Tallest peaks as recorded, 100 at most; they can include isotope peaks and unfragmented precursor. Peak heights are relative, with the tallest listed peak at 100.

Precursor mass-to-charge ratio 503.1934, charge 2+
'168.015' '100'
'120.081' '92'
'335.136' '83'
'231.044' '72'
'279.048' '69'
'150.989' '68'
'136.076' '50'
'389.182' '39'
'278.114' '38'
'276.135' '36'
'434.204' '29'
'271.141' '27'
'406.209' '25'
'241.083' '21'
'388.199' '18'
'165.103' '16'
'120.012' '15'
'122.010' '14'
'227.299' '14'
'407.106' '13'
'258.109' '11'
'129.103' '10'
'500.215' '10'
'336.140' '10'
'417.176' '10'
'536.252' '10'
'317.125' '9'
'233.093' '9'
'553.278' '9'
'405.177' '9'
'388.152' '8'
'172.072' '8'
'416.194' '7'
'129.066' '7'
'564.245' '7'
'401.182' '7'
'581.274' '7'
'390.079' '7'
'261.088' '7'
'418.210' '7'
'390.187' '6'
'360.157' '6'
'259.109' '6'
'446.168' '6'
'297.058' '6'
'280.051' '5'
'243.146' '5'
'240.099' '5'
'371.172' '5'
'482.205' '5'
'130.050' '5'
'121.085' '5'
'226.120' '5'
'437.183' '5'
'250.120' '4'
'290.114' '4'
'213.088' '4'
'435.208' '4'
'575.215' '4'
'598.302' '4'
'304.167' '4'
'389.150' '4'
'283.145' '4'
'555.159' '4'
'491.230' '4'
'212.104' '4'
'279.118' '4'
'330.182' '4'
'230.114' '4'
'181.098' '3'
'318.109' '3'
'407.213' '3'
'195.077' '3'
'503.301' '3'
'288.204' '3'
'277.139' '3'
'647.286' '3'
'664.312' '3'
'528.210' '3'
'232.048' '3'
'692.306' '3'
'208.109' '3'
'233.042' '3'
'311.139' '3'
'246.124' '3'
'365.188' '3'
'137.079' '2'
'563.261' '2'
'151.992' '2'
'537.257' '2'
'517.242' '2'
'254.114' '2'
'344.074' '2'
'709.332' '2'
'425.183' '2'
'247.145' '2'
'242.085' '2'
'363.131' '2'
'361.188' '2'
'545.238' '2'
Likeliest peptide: YNGVFQEC(mmts)
Match confidence: 0.99
Modifications: methylthio (MMTS) blocking on C8
Molecular formula: C43H60N10O14S2
Calculated mass: 1004.3732 Da
Matched intensity: 59%
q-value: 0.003
Protein match: Albumin (ALB, P02769)
Residues: 184-191
Protein's organism: Bos taurus
Cleavage: one end was not made by the enzyme
Identified fragments:
  168.015 y1
  120.081 imm F
  335.136 b3
  279.048 y2-18
  136.076 imm Y
  278.114 b2
  276.135 internal FQ
  434.204 b4
  271.141 internal NGV
  406.209 a4
  407.106 y3-18
  258.109 internal QE
  336.140 b3 iso1
  417.176 b4-17
  317.125 b3-18
  553.278 a5
  405.177 internal FQE
  172.072 internal NG
  416.194 b4-18
  564.245 b5-17
  581.274 b5
  261.088 b2-17
  418.210 internal NGVF
  297.058 y2
  280.051 y2-18 iso1
  240.099 internal QE-18
  121.085 imm F iso1
  250.120 a2
  435.208 b4 iso1
  304.167 internal GVF
  555.159 y4-17
  279.118 b2 iso1
  230.114 internal QE-28
  318.109 b3-17
  407.213 a4 iso1
  277.139 internal FQ iso1
  692.306 b6-17
  137.079 imm Y iso1
  563.261 b5-18
  709.332 b6
  247.145 internal VF

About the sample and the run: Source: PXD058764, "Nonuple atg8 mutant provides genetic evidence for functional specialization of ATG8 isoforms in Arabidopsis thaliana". The sample analysed here came from Arabidopsis thaliana. Sample conditions: strain: Col-0; material: seedlings, 7-day-old; extract: streptavidin pull-down of biotinylated proteins, on-bead trypsin digest. The proteins underwent trypsin digestion. Which instrument and fragmentation? Orbitrap Exploris 480 and HCD.